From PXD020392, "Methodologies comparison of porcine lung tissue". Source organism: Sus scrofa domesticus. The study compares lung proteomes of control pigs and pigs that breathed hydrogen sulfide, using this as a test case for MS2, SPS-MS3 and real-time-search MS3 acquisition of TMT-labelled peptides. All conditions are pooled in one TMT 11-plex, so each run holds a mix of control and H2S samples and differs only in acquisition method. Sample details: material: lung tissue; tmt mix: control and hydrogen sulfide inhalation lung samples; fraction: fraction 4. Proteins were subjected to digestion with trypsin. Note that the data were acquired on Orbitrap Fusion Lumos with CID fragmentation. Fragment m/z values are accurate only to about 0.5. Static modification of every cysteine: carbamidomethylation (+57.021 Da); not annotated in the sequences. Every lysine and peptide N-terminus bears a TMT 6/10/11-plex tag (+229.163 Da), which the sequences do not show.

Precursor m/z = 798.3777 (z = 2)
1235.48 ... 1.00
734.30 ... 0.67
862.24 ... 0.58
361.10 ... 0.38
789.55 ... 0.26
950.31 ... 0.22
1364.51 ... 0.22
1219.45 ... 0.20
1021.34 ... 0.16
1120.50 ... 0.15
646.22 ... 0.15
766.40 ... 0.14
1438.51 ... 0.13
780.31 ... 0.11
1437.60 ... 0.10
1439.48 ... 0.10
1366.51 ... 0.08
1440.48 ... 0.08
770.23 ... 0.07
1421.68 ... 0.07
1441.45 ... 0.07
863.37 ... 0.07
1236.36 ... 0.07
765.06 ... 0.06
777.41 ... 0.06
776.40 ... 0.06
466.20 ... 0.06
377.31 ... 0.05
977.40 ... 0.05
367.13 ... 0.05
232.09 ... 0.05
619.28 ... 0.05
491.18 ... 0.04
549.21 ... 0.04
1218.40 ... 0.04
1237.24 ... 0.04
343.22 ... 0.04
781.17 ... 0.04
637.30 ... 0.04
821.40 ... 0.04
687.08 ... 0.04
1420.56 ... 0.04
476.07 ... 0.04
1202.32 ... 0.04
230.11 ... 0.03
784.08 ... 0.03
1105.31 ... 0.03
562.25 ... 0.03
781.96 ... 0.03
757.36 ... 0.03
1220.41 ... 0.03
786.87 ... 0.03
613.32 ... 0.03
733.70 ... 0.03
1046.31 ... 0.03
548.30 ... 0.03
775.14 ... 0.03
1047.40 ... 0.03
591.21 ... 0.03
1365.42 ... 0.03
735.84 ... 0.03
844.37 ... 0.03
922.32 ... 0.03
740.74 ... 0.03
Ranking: {"FNQDSEAVDEGR": "confident"}
PTMs: only the fixed ones
Formula: C63[13C]4H103N18[15N]O26
Theoretical neutral mass: 1594.7426 Da
Cleavages seen: 11 of 11
Measured neutral mass: 1594.741 Da
Order not fixed by the main ion series: none
Annotation:
1235.48 ... 1.00 b9+
734.30 ... 0.67 b4+
862.24 ... 0.58 y8+
361.10 ... 0.38 y3+
789.55 ... 0.26 precursor-H2O++
950.31 ... 0.22 b6+
1364.51 ... 0.22 b10+
1219.45 ... 0.20 y11+
1021.34 ... 0.16 b7+
1120.50 ... 0.15 b8+
646.22 ... 0.15 y6+
766.40 ... 0.14 unassigned
1438.51 ... 0.13 unassigned
780.31 ... 0.11 unassigned
1437.60 ... 0.10 unassigned
1439.48 ... 0.10 unassigned
1366.51 ... 0.08 unassigned
1440.48 ... 0.08 unassigned
770.23 ... 0.07 unassigned
1421.68 ... 0.07 b11+
1441.45 ... 0.07 unassigned
863.37 ... 0.07 y8+ iso1
1236.36 ... 0.07 b9+ iso1
765.06 ... 0.06 unassigned
777.41 ... 0.06 unassigned
776.40 ... 0.06 unassigned
466.20 ... 0.06 unassigned
377.31 ... 0.05 unassigned
977.40 ... 0.05 y9+
367.13 ... 0.05 unassigned
232.09 ... 0.05 y2+
619.28 ... 0.05 b3+
491.18 ... 0.04 b2+
549.21 ... 0.04 unassigned
1218.40 ... 0.04 b9-NH3+
1237.24 ... 0.04 unassigned
343.22 ... 0.04 unassigned
781.17 ... 0.04 unassigned
637.30 ... 0.04 unassigned
821.40 ... 0.04 b5+
687.08 ... 0.04 unassigned
1420.56 ... 0.04 unassigned
476.07 ... 0.04 y4+
1202.32 ... 0.04 y11-NH3+
230.11 ... 0.03 unassigned
784.08 ... 0.03 unassigned
1105.31 ... 0.03 y10+
562.25 ... 0.03 unassigned
781.96 ... 0.03 unassigned
757.36 ... 0.03 y7-H2O+
1220.41 ... 0.03 y11+ iso1
786.87 ... 0.03 unassigned
613.32 ... 0.03 unassigned
733.70 ... 0.03 unassigned
1046.31 ... 0.03 unassigned
548.30 ... 0.03 unassigned
775.14 ... 0.03 unassigned
1047.40 ... 0.03 unassigned
591.21 ... 0.03 a3+
1365.42 ... 0.03 b10+ iso1
735.84 ... 0.03 unassigned
844.37 ... 0.03 y8-H2O+
922.32 ... 0.03 a6+
740.74 ... 0.03 unassigned